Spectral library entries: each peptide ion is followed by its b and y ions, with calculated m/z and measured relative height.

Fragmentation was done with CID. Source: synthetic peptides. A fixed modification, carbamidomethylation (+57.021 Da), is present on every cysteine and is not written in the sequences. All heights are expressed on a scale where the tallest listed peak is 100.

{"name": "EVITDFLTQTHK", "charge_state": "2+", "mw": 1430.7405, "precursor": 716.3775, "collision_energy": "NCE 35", "Mz": [602.322,1090.553,614.326,874.478,989.505,545.780,727.410,1203.637,513.278,385.219,495.256,818.429,1285.642,229.118,651.856,437.743,919.477,284.172,342.202,558.277,705.345,1047.536,1148.583,364.208,443.250,643.325], "height": [100,88,72,67,56,43,41,24,18,14,12,11,10,8,8,7,6,5,5,5,4,4,4,3,3,1], "assignment": ["y10++","y9+","y5+","y7+","y8+","y9++","y6+","y10+","y4+","y3+","y8++","b7+","b11+","b2+","y11++","y7++","b8+","y2+","b3+","b5+","b6+","b9+","b10+","y6++","b4+","b11++"]}

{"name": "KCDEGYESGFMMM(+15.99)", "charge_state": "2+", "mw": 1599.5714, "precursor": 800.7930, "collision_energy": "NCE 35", "Mz": [718.270,1435.533,882.330,1304.492,1173.452,719.256,753.287,428.134,969.362,297.094,848.299,632.224,1068.384,652.750,1026.383,1011.362,533.202,590.224,575.203,1197.426,404.160,587.229,377.147,1312.453,485.185], "height": [100,80,58,57,52,45,34,27,26,25,24,16,14,10,10,8,7,6,5,5,4,4,3,3,2], "assignment": ["b12++","b12+","b7+","b11+","b10+","y6+","b6+","y3+","b8+","y2+","y7+","y5+","y9+","b11++","b9+","y8+","b4+","b5+","y4+","y10+","b3+","b10++","b6++","y11+","b8++"]}

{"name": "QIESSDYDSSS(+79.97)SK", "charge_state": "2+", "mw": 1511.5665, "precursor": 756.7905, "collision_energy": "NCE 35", "Mz": [692.761,690.234,1142.389,575.207,968.324,853.298,1055.356,636.219,1271.431,488.175,571.698,242.150,371.193,401.143,528.182,660.284,938.374,484.666,458.225,545.257,1025.406,234.145,345.621,427.152,823.347,1112.438], "height": [100,96,36,28,26,25,25,16,16,11,7,5,5,5,4,4,4,3,2,2,2,1,1,1,1,1], "assignment": ["y12++","y6+","y10+","y5+","y8+","y7+","y9+","y11++","y11+","y4+","y10++","b2+","b3+","y3+","y9++","b6+","b8+","y8++","b4+","b5+","b9+","y2+","y6++","y7++","b7+","b10+"]}

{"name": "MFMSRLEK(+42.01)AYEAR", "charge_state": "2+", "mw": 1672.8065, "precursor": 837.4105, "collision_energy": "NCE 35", "Mz": [1428.665,779.405,895.416,1021.531,1136.559,246.156,1499.702,908.447,609.299,1299.622,653.290,1065.522,538.262,279.116,698.356,766.374,375.199,568.783,632.836,771.890,410.157,589.320,1264.664,448.212,533.265,714.836,750.355,1395.705,497.189,650.315,1177.632], "height": [100,54,48,39,25,22,22,21,19,18,15,14,10,6,6,6,5,4,4,4,3,3,3,2,2,2,2,2,1,1,1], "assignment": ["b11+","y6+","b7+","y8+","b9+","y2+","b12+","y7+","y5+","b10+","b5+","b8+","y4+","b2+","y11++","b6+","y3+","b9++","y10++","y12++","b3+","y9++","y10+","b7++","b8++","b11++","b12++","y11+","b4+","b10++","y9+"]}

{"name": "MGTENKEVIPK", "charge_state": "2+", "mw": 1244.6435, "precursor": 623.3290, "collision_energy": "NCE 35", "Mz": [1002.492,244.166,889.408,529.298,1099.545,557.809,661.297,501.750,533.202,550.276,790.340,827.499,357.250,713.456,456.318,585.361,956.541,414.253,290.117,395.674,419.159,478.774,1114.610], "height": [100,41,26,11,11,10,10,7,7,7,7,7,6,6,5,5,4,2,1,1,1,1,1], "assignment": ["b9+","y2+","b8+","y9++","b10+","y10++","b6+","b9++","b5+","b10++","b7+","y7+","y3+","y6+","y4+","y5+","y8+","y7++","b3+","b7++","b4+","y8++","y10+"]}

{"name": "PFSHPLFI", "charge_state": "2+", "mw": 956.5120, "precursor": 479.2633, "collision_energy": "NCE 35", "Mz": [413.716,469.219,279.170,679.356,489.307,826.425,340.182,713.398,245.128,430.737,392.254,860.466,235.113,283.640,357.203,566.272], "height": [100,57,46,46,21,19,16,11,7,4,3,3,1,1,1,1], "assignment": ["b7++","b4+","y2+","b6+","y4+","b7+","b6++","y6+","b2+","y7++","y3+","y7+","b4++","b5++","y6++","b5+"]}

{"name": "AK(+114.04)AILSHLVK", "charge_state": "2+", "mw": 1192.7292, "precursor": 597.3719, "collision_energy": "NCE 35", "Mz": [880.561,809.524,696.440,583.356,1047.631,498.303,314.182,561.853,385.219,474.785,524.319,948.562,611.388,496.324,359.265,698.420,246.181,835.478,418.243,349.713], "height": [100,40,38,34,27,21,19,19,15,14,14,12,11,10,6,6,5,5,3,1], "assignment": ["y8+","y7+","y6+","y5+","b9+","b4+","b2+","y9++","b3+","b8++","b9++","b8+","b5+","y4+","y3+","b6+","y2+","b7+","b7++","b6++"]}

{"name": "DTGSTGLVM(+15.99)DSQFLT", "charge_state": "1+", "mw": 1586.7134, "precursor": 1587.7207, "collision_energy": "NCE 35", "Mz": [1468.662,1355.578,1208.510,1371.646,857.371,993.419,1126.545,956.439,1227.593,1080.451,878.392,731.357,1314.625,1472.694,632.289], "height": [100,41,15,13,11,9,9,8,8,7,5,4,4,3,2], "assignment": ["b14+","b13+","b12+","y13+","y7+","b10+","y10+","y8+","y11+","b11+","b9+","b8+","y12+","y14+","b7+"]}

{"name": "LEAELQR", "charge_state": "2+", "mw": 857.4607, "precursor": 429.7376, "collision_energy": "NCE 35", "Mz": [616.341,243.134,545.304,416.262,303.178,314.171,745.384,175.119,443.214,684.356,308.674,556.298,373.196], "height": [100,43,10,9,6,6,6,5,4,3,2,2,1], "assignment": ["y5+","b2+","y4+","y3+","y2+","b3+","y6+","y1+","b4+","b6+","y5++","b5+","y6++"]}

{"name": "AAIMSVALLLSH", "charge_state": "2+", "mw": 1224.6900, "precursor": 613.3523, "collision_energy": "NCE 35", "Mz": [653.398,356.193,469.277,839.499,582.361,870.512,970.539,983.596,757.428,542.315,573.307,752.466,243.109,644.344,1070.628,256.166,474.238,387.206,1083.623,577.834,485.773,420.253,327.203], "height": [100,89,87,77,76,69,53,53,44,42,39,29,28,28,21,18,17,14,11,9,4,2,1], "assignment": ["y6+","y3+","y4+","y8+","y5+","b9+","y9+","b10+","b8+","y10++","b6+","y7+","y2+","b7+","b11+","b3+","b5+","b4+","y10+","y11++","y9++","y8++","y6++"]}

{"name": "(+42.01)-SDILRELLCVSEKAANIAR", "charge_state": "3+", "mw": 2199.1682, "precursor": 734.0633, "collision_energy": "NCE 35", "Mz": [615.357,982.557,872.495,959.527,743.452,544.320,722.901,869.473,1142.587,666.359,756.389,1241.656,921.475,1058.595,828.935,1457.730,609.817,922.015,372.230,627.346,473.283,1328.688,480.267,529.801,358.161,664.848,865.473,787.422,471.245,571.797,793.416,864.453,1218.626,436.751,359.240,435.240,491.782,978.557,246.156,308.182,621.332,314.177,1036.070], "height": [100,58,49,47,43,41,40,31,28,26,20,20,18,17,16,16,15,14,12,11,10,10,8,8,7,7,7,6,5,5,5,5,5,4,3,3,3,3,2,2,2,1,1], "assignment": ["y6+","b8+","y8+","y9+","y7+","y5+","y13++","b7+","b9+","y12++","b6+","b10+","b16++","y10+","b14++","b12+","y11++","y16++","y7++","b5+","y4+","b11+","y9++","y10++","b3+","b11++","y15++","y14++","b4+","b9++","b13++","b15++","y11+","y8++","y3+","b7++","b8++","y17++","y2+","y6++","b10++","b5++","y18++"]}

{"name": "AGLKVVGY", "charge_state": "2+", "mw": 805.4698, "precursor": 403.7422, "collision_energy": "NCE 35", "Mz": [568.382,239.103,182.081,625.403,565.334,678.419,339.713,338.171,469.313,129.066,242.150,735.440,370.245,313.205,368.224,437.239,283.171], "height": [100,95,62,56,27,21,20,19,19,10,7,7,6,4,4,4,1], "assignment": ["b6+","y2+","y1+","b7+","y5+","y6+","y6++","y3+","b5+","b2+","b3+","y7+","b4+","b7++","y7++","y4+","y5++"]}

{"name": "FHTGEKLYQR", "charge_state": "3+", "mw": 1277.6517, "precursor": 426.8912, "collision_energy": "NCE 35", "Mz": [497.769,285.135,466.241,447.246,579.325,290.166,488.748,303.178,286.627,566.299,407.216,700.341,354.214,386.182,572.246,175.119,707.420], "height": [100,52,36,19,16,15,15,10,9,9,7,6,4,4,4,3,1], "assignment": ["y8++","b2+","y3+","y7++","y4+","y4++","b8++","y2+","b5++","y9++","b7++","b6+","y5++","b3+","b5+","y1+","y5+"]}